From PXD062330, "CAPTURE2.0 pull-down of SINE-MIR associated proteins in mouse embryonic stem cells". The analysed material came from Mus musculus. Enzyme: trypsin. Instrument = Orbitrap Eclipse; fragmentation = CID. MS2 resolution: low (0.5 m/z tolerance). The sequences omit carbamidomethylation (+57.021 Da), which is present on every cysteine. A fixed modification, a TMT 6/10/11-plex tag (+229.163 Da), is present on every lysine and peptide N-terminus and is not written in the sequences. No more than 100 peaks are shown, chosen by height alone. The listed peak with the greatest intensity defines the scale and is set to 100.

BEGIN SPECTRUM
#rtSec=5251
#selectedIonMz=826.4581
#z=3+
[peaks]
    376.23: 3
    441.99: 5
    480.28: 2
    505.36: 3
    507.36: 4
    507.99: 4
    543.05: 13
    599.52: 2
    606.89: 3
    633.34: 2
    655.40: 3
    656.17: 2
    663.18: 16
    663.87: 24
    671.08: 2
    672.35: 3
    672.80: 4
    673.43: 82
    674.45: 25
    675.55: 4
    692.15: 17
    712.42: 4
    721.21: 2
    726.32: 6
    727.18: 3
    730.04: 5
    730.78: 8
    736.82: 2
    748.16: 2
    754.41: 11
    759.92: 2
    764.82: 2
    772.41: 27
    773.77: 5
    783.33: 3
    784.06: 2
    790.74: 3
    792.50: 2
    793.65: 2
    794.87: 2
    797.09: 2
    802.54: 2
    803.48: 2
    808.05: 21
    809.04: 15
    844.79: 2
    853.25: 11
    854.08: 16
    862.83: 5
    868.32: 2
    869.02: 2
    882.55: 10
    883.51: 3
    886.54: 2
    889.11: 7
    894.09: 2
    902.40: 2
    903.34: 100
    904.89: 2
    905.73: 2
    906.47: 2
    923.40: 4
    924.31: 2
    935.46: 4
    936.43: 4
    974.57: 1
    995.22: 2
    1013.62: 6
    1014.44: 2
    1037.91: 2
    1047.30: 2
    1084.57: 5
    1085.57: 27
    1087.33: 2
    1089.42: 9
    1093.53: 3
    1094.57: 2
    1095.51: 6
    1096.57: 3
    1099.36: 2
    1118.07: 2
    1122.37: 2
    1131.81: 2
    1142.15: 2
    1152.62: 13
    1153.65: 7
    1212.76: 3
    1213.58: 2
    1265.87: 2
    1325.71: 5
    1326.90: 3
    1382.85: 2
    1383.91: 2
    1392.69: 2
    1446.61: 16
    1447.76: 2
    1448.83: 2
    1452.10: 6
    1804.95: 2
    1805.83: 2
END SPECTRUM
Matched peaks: y1 +K (376.23); y2 +E (505.36); y4 +PA (673.43); y5 +V (772.41); y6 +Y (935.46); y7 +C (1095.51); y8 +G (1152.62); b5 (712.42); b7 +AV (882.55); b8 +M (1013.62); b9 +A (1084.57); b9^2 (543.05); b10 +Q (1212.76); b10^2 (606.89); b11 +L (1325.71); b11^2 (663.87); b12 +G (1382.85); b12^2 (692.15); b14^2 +CY (853.25); b15 +V (1804.95); b15^2 (903.34); y4-H2O (655.40); y5-H2O (754.41); b15-H2O^2 (894.09); y4 M+1 (674.45); b8 M+1 (1014.44); y7 M+1 (1096.57); y8 M+1 (1153.65); b10 M+1 (1213.58); b11 M+1 (1326.90); b12 M+1 (1383.91); b15 M+1 (1805.83)
Peptide matches:
1. QAGLLAVMAQLGCYVPAEK (99%)
Elemental formula: C105[13C]8H187N25[15N]2O30S2
Mass error: -2.5 ppm
Intensity explained: 59%
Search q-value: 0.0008
Protein: DNA mismatch repair protein Msh6 (Msh6, P54276)
Position in protein: 1144-1162
Measured neutral mass: 2476.352 Da